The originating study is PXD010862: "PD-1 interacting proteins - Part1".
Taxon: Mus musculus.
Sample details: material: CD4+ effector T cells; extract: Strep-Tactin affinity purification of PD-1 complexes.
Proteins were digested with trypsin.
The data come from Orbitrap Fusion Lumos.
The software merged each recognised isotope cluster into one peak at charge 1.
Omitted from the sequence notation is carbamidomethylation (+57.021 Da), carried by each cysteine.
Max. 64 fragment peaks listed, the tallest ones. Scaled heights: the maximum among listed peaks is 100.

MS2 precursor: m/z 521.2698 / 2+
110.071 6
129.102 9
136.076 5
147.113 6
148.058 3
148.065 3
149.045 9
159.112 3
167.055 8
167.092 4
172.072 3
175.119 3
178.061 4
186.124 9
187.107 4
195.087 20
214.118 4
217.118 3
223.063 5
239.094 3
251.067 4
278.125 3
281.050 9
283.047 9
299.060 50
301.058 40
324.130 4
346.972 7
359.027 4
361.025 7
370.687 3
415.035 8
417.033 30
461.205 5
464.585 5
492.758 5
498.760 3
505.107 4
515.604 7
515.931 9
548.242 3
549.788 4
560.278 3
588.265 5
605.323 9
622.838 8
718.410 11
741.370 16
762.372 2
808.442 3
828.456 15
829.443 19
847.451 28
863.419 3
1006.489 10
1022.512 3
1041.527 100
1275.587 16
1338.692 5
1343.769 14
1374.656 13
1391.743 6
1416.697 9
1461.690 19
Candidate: GHT[+27.9949]LTLSER
ID confidence: fairly high
Other possibilities: -
Formula: C43H72N14O16 | Mass error: -0.0 ppm | Matched intensity: 32% | Cleavages seen: 5 of 8 | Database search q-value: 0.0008 | From protein: Propionyl-CoA carboxylase alpha chain, mitochondrial (Pcca, Q91ZA3) | Taxon: Mus musculus | Measured neutral mass: 1040.525 Da | Residues whose order the peaks leave open: T5-E8
Annotated peaks:
y(1): 175.119
y(5): 605.323
y(6): 718.410
y(7): 847.451
y(8)^2: 492.758
b(2): 195.087
b(3): 324.130
y(7)-18: 829.443
a(2): 167.092
p: 1041.527
imm(H): 110.071